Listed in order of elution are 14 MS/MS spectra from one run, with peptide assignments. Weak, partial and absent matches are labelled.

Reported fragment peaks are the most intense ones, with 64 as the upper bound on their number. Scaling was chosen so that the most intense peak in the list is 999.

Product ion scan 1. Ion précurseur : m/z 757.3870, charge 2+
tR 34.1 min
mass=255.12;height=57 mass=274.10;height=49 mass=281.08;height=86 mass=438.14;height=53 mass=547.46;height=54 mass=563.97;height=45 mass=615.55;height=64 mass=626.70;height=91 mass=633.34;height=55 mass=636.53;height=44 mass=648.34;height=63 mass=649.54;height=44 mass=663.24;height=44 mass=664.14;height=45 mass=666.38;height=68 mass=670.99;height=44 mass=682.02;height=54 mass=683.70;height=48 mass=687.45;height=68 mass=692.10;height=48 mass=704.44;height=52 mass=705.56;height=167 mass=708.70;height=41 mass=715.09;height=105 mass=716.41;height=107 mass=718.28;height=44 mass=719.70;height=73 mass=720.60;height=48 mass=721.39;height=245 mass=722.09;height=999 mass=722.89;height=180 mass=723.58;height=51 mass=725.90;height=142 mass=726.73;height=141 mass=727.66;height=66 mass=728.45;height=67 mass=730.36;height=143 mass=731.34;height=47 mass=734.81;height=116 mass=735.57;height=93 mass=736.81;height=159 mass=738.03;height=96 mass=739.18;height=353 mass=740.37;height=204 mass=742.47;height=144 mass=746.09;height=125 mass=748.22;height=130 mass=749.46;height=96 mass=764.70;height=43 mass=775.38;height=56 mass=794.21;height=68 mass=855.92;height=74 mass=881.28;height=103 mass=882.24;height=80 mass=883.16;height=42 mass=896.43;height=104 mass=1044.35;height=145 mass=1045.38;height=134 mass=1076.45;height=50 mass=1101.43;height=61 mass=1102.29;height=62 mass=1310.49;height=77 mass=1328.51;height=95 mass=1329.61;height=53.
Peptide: [Carbamidomethyl]-KGNIYSLNEGYAK, 20% / K[Carbamidomethyl]GNIYSLNEGYAK, 10%
Positional isomers that this scan does not fully resolve.
Annotation under the best match: y4 438.14, b5 633.34, y6-H2O 663.24, y6-NH3 664.14, precursor-H2O++ 748.22, y7 794.21, y8 881.28, y9 1044.35, b9 1076.45, y12-H2O 1310.49, y12 1328.51, y12 isotope 1329.61

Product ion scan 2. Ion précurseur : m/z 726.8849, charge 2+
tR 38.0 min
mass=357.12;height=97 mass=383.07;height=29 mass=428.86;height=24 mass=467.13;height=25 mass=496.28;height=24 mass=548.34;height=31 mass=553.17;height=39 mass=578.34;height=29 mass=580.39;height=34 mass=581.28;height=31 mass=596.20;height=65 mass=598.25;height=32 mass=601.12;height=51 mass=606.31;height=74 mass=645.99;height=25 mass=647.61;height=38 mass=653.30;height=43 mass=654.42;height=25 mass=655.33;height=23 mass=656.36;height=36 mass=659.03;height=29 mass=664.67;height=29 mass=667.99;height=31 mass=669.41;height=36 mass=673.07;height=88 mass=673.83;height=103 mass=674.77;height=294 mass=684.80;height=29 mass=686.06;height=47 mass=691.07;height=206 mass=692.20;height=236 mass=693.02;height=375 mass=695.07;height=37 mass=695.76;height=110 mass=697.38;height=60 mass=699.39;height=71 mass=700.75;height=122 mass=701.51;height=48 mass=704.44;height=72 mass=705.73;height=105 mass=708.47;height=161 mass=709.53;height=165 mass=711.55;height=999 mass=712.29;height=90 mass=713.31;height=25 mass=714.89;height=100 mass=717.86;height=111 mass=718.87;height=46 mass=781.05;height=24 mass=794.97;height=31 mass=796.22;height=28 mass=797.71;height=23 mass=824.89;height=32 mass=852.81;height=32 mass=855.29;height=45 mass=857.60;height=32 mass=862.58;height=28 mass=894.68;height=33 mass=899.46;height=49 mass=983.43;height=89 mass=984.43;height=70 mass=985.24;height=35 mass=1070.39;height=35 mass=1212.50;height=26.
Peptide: [Carbamidomethyl]-LADIGAC[Carbamidomethyl]AQIVHK, 35%
Annotation: b3 357.12, y3 383.07, y4 496.28, b6-H2O 580.39, b6 598.25, precursor-H2O++ 717.86, y7 855.29, y9 983.43, y9 isotope 984.43, b10 1070.39

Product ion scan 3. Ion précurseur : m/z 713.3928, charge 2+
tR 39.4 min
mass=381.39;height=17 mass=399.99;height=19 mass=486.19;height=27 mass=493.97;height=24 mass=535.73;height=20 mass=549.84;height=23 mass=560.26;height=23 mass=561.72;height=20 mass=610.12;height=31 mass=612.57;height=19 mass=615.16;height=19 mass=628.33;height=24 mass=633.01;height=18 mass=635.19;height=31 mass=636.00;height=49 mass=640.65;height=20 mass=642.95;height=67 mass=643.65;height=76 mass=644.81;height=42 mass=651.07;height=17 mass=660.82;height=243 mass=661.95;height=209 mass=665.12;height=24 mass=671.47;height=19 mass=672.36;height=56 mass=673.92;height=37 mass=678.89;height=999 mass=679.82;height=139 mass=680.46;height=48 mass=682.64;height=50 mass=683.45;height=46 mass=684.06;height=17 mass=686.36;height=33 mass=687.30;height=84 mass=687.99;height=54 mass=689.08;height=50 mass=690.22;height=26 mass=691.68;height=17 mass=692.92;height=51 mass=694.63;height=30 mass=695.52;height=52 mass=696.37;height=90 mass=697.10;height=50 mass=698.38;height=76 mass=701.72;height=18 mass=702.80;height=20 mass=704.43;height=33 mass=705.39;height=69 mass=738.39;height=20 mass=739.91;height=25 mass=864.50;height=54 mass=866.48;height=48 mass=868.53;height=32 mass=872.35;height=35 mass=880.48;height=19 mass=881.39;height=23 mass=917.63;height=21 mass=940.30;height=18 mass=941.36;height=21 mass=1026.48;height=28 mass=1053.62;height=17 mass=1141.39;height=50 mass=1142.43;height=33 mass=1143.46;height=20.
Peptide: [Carbamidomethyl]-VKDC[Carbamidomethyl]PPADLIIK, 40%
Annotation: y4 486.19, b4 560.26, y6 672.36, y8 866.48, y9 1026.48, y10 1141.39, y10 isotope 1142.43

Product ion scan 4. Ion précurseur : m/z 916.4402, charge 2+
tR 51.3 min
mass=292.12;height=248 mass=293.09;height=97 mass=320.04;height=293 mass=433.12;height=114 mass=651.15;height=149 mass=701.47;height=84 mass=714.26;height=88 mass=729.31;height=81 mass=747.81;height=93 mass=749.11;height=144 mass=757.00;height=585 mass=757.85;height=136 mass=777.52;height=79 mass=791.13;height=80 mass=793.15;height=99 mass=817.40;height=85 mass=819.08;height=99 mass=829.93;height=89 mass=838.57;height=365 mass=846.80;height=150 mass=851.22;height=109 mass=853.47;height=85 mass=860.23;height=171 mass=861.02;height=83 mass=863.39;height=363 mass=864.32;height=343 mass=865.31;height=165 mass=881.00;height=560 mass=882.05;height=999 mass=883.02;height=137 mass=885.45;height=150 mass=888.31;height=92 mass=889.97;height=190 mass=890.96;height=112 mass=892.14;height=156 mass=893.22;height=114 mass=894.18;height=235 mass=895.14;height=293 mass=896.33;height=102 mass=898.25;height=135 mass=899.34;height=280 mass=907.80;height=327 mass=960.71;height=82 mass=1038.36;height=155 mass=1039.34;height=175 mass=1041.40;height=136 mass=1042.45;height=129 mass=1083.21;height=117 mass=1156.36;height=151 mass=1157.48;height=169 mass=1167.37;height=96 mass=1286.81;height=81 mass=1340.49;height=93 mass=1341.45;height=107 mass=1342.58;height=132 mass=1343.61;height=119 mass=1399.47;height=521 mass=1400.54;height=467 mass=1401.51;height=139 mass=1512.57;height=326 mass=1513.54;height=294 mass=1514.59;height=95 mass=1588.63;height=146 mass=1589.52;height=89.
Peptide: [Carbamidomethyl]-VYIGGEDYEKEFTPK, 80%
Annotation: a2 292.12, b2 320.04, b3 433.12, y6 749.11, y13++ 757.00, b7 791.13, y14++ 838.57, y7-H2O 860.23, y8 1041.40, b9 1083.21, y9 1156.36, b11 1340.49, y11 1342.58, y11 isotope 1343.61, y12 1399.47, y12 isotope 1400.54, y13 1512.57, y13 isotope 1513.54, b13 1588.63, b13 isotope 1589.52

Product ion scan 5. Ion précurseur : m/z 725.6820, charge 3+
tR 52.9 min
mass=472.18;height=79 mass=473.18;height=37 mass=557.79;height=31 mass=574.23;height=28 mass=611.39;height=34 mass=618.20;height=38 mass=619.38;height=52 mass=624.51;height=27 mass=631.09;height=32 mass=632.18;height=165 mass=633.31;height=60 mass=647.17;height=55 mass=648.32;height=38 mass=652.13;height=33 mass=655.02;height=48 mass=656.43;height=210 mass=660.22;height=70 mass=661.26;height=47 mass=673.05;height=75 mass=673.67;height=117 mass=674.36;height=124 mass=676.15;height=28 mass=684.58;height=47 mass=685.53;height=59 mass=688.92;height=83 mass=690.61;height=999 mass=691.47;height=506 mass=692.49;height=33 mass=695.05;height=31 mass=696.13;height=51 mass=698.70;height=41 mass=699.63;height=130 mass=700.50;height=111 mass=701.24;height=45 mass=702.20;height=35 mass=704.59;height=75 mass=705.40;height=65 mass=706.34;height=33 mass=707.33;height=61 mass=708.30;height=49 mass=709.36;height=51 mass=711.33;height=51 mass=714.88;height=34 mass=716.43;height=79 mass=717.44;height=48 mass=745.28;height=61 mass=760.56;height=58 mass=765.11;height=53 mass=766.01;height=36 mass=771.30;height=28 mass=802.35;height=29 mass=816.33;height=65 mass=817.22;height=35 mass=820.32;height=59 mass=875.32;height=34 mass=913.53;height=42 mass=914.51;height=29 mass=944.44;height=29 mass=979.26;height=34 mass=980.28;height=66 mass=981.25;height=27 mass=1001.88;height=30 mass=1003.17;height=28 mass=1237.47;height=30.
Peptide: [Carbamidomethyl]-HTTSYPPLC[Carbamidomethyl]YQNPEAALR, 35%
Annotation: y10++ 611.39, b5 647.17, y6 656.43

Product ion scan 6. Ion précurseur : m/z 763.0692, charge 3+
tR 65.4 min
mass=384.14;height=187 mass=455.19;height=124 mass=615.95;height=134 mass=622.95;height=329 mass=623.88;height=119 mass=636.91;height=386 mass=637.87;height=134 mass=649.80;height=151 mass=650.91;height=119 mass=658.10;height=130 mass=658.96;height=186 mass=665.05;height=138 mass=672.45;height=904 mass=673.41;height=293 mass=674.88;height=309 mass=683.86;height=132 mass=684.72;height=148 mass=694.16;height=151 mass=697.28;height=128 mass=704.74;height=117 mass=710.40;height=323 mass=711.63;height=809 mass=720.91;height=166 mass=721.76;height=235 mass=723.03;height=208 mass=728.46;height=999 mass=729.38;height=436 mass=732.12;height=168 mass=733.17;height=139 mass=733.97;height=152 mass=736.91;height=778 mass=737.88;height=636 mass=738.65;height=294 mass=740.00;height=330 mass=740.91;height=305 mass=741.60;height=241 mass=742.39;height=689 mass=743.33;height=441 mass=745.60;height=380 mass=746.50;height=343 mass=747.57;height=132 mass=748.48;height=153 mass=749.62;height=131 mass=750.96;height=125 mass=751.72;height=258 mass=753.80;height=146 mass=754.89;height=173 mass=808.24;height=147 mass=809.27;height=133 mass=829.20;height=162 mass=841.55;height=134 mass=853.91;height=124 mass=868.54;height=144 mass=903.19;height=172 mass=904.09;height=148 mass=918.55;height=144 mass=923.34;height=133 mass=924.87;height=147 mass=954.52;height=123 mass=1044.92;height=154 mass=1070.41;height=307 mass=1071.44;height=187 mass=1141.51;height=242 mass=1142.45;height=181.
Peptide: [Carbamidomethyl]-AAPLSRDPTEVTAIGAVEASFK, 30% / AAPLSRDPTE[Carbamidomethyl]VTAIGAVEASFK, 10%
Positional isomers that this scan does not fully resolve.
Annotation under the best match: b13-H2O++ 674.88, b13++ 683.86, y8 808.24, b17++ 853.91, b18++ 918.55, y20++ 1044.92

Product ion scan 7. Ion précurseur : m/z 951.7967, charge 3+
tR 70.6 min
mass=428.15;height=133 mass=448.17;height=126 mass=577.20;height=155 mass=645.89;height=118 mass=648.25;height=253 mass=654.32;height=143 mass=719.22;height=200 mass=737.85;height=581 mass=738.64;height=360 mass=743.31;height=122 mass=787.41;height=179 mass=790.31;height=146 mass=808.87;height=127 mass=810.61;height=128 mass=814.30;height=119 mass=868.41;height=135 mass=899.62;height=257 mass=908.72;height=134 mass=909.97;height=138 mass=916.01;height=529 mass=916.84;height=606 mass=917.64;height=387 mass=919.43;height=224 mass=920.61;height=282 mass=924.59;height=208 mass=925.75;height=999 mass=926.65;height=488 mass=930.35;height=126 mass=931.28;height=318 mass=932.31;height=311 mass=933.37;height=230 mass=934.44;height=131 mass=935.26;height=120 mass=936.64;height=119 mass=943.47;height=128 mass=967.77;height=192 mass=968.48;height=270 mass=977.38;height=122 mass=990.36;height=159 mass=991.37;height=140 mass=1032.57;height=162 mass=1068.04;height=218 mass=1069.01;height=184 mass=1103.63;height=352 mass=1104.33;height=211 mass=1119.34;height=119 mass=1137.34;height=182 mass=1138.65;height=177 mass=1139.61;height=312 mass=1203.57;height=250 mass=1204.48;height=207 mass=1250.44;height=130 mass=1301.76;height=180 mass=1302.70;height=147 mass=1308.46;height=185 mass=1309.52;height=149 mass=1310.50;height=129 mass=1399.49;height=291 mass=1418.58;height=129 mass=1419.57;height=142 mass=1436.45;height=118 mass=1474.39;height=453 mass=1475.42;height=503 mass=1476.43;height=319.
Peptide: [Carbamidomethyl]-LLQDYHDSYLLSETQAEAAAETLSK, 20% / LLQDYH[Carbamidomethyl]DSYLLSETQAEAAAETLSK, 5%
Positional isomers that this scan does not fully resolve.
Annotation under the best match: y4 448.17, y5 577.20, y6 648.25, y7 719.22, y8 790.31, b14++ 868.41, y9 919.43, y10 990.36, b17++ 1032.57, b18++ 1068.04, b19++ 1103.63, b21++ 1203.57, b23-H2O++ 1301.76

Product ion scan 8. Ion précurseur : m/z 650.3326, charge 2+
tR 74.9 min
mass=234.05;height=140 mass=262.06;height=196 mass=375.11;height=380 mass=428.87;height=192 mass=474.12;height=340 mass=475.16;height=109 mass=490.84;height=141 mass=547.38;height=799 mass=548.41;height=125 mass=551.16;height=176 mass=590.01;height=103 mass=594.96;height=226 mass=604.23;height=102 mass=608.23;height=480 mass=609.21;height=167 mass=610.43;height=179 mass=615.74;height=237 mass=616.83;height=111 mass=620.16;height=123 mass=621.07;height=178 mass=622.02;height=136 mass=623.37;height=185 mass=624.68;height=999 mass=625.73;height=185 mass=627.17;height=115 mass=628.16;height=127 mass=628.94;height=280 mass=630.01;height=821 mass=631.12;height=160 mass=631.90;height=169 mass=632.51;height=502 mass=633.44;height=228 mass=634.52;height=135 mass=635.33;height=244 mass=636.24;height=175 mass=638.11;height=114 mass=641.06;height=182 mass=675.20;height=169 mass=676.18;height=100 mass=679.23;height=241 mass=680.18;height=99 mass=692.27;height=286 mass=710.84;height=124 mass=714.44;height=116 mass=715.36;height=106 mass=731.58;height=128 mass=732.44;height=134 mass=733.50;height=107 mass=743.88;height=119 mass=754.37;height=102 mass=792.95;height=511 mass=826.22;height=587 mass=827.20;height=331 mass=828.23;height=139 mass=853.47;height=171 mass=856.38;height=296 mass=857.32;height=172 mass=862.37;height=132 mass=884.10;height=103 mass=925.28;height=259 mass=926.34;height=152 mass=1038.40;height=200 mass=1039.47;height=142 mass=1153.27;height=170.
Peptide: [Carbamidomethyl]-GFLVFAGC[Carbamidomethyl]LMK, 65%
Annotation: a2 234.05, b2 262.06, b3 375.11, b4 474.12, b4 isotope 475.16, y4 551.16, y5 608.23, y5 isotope 609.21, y6 679.23, y6 isotope 680.18, b6 692.27, y7 826.22, y7 isotope 827.20, y8 925.28, y8 isotope 926.34, y9 1038.40, y9 isotope 1039.47

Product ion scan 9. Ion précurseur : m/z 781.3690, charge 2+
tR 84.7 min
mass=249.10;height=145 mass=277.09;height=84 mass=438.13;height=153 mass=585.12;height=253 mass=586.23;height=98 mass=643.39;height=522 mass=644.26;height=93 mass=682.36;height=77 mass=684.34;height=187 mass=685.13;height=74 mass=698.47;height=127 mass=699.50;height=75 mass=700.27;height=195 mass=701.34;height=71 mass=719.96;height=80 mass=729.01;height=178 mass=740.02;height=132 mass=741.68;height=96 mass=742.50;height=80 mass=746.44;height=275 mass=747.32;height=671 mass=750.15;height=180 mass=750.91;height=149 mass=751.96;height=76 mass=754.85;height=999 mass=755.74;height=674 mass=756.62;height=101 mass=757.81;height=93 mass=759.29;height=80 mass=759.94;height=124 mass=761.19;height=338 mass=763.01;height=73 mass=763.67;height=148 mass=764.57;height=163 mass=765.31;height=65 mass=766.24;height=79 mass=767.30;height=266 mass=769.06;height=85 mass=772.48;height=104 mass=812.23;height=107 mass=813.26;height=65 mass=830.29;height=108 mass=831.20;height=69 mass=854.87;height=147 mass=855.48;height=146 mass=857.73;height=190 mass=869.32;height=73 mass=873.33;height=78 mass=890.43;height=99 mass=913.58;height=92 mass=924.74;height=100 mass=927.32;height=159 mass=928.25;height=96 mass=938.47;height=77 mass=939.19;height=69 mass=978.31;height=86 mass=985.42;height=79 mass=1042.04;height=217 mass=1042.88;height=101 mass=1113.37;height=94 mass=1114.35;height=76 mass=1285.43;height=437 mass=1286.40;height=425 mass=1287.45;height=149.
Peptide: YLN[Deamidated]GWDNIFSFGK, 90%
Elemental formula: C75H100N16O21 | Monoisotopic mass: 1560.7249 Da | Intensity explained: 28%
Annotation: a2 249.10, b2 277.09, y4 438.13, y5 585.12, y5 isotope 586.23, y11++ 643.39, b6 750.15, precursor-H2O++ 772.48, y7 812.23, y7 isotope 813.26, y8 927.32, y8 isotope 928.25, y9 1113.37, y9 isotope 1114.35, y11 1285.43, y11 isotope 1286.40

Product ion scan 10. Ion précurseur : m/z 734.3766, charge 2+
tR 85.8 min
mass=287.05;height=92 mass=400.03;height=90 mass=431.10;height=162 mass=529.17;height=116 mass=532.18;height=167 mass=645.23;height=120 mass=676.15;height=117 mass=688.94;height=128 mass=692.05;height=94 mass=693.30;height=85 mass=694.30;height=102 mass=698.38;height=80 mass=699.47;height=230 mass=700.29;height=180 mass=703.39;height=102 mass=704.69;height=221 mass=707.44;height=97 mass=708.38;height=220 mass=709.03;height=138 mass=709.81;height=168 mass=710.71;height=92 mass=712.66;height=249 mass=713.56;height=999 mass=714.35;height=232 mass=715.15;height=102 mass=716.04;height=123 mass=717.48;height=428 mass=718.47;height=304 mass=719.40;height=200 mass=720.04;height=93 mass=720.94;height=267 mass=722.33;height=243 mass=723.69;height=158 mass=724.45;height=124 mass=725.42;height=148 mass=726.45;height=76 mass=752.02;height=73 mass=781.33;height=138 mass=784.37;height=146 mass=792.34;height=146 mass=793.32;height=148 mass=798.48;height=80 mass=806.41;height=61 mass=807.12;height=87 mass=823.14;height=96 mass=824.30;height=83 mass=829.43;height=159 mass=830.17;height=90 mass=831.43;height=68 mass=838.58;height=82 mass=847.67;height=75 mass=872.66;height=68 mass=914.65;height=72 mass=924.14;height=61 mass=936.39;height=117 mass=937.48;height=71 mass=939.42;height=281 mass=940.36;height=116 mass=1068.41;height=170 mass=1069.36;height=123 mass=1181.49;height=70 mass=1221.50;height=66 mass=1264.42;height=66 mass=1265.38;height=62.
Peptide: [Carbamidomethyl]-DNLEFFLTNLGK, 65% / D[Carbamidomethyl]NLEFFLTNLGK, 5%
Positional isomers that this scan does not fully resolve.
Annotation under the best match: b2 287.05, b3 400.03, y4 431.10, b4 529.17, y5 532.18, y6 645.23, b5 676.15, precursor-H2O++ 725.42, y7 792.34, b6 823.14, b7 936.39, b7 isotope 937.48, y8 939.42, y8 isotope 940.36, y9 1068.41, y9 isotope 1069.36, y10 1181.49, b10 1264.42, b10 isotope 1265.38

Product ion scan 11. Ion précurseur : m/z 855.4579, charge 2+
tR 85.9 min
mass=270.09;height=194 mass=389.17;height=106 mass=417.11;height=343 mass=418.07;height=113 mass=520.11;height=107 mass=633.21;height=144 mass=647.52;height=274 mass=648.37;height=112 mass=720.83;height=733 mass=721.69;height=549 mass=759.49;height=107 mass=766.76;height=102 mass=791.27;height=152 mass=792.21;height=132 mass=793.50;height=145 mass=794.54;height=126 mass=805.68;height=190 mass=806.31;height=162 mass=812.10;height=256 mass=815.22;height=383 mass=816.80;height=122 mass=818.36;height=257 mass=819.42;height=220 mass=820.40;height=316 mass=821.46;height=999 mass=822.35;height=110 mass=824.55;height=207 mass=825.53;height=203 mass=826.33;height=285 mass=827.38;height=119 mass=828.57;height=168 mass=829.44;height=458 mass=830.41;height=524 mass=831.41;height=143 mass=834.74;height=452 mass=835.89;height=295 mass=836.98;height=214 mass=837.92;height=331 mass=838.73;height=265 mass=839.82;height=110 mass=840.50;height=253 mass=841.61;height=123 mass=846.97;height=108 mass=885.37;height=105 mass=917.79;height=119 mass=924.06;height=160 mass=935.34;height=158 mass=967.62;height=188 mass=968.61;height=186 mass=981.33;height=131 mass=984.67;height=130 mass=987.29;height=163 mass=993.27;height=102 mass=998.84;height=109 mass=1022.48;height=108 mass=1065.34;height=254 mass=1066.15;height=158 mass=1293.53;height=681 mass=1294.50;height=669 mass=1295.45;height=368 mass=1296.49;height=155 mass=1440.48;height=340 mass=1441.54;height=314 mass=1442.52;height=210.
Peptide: no peptide assigned

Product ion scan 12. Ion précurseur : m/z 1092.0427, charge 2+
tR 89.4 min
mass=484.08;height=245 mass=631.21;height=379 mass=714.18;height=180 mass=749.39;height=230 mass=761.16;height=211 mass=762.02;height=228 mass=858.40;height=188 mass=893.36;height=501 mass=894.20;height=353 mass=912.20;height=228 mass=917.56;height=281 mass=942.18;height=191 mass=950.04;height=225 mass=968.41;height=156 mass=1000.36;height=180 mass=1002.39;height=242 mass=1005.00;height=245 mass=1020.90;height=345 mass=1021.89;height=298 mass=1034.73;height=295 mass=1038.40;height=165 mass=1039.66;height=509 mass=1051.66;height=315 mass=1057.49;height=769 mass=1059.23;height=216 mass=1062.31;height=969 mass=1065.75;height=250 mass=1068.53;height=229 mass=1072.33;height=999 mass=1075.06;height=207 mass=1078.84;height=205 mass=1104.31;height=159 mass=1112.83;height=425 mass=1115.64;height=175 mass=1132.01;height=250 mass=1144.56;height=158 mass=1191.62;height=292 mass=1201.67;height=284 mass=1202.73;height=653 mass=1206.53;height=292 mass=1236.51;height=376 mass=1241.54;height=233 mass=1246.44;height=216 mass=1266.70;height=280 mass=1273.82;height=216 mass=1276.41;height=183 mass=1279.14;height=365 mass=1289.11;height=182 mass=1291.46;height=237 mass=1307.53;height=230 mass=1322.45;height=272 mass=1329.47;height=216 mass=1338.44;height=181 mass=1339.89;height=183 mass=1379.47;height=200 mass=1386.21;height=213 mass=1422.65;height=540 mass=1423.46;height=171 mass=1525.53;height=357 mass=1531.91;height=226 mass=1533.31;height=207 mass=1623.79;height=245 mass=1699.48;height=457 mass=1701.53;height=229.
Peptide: [Carbamidomethyl]-DFVENVTSGNAVDFFPVLR, 35%
Annotation: y4 484.08, y5 631.21, b6 761.16, y7 893.36, y7 isotope 894.20, b11 1191.62, y13 1422.65, y13 isotope 1423.46, b15 1699.48

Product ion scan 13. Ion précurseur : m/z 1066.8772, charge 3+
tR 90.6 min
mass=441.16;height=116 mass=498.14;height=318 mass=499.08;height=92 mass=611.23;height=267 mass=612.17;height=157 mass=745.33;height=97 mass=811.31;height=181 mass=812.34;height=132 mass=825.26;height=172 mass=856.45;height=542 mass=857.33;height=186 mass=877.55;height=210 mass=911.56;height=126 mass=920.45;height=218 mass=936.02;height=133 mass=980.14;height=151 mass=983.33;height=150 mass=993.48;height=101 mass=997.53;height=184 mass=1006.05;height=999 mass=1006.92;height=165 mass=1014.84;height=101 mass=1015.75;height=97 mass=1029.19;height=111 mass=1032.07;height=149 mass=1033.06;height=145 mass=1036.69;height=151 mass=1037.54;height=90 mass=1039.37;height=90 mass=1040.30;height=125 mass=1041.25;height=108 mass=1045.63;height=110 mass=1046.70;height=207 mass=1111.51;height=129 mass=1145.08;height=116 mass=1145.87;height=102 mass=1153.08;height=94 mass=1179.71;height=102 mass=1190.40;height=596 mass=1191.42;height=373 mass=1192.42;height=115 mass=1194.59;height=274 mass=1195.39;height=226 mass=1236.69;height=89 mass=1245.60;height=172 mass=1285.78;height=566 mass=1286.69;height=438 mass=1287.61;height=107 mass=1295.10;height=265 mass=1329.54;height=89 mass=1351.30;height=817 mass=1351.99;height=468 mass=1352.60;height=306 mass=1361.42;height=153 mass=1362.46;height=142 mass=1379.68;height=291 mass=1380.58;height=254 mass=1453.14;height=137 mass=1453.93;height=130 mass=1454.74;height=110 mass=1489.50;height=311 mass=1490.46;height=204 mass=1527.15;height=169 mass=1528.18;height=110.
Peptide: [Carbamidomethyl]-RTGPAATTLSDTAAAESLVDSSEVTVIGFFK, 30%
Annotation: y3 441.16, y4 498.14, y4 isotope 499.08, y5 or b6 611.23, y7 811.31, b18-H2O++ 877.55, b19++ 936.02, b20++ 993.48, y9 1039.37, b11-NH3 1111.51, b23++ 1145.08, b24++ 1194.59, b26-H2O++ or y25-H2O++ 1285.78, y25++ or b26++ 1295.10, b27++ 1351.30, b28++ 1379.68, b29++ 1453.14, b30++ 1527.15

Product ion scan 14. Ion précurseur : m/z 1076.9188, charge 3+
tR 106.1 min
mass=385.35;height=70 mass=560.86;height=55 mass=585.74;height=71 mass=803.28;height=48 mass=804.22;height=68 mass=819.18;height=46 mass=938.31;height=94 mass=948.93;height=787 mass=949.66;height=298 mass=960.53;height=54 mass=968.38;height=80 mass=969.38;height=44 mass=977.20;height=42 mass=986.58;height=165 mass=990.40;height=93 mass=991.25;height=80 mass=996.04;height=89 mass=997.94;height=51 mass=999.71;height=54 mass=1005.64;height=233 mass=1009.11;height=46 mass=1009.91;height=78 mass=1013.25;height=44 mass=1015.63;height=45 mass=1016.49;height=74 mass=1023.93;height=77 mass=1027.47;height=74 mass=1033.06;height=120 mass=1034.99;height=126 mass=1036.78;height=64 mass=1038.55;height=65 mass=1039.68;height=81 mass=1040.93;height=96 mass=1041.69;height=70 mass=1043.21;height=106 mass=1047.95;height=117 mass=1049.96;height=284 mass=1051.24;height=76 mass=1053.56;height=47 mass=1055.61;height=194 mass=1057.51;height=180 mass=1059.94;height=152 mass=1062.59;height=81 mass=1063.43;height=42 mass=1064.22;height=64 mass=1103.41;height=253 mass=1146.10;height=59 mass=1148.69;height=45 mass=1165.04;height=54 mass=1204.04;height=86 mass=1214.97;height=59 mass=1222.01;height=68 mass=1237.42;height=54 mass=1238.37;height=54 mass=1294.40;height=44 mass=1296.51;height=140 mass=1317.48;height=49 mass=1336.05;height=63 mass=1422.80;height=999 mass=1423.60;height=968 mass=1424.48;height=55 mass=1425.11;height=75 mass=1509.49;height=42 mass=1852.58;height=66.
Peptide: none found

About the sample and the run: Experimental condition: material: liver. For digestion, trypsin was used. Ion dissociation was performed by CID. Fragment tolerance: 0.5 m/z.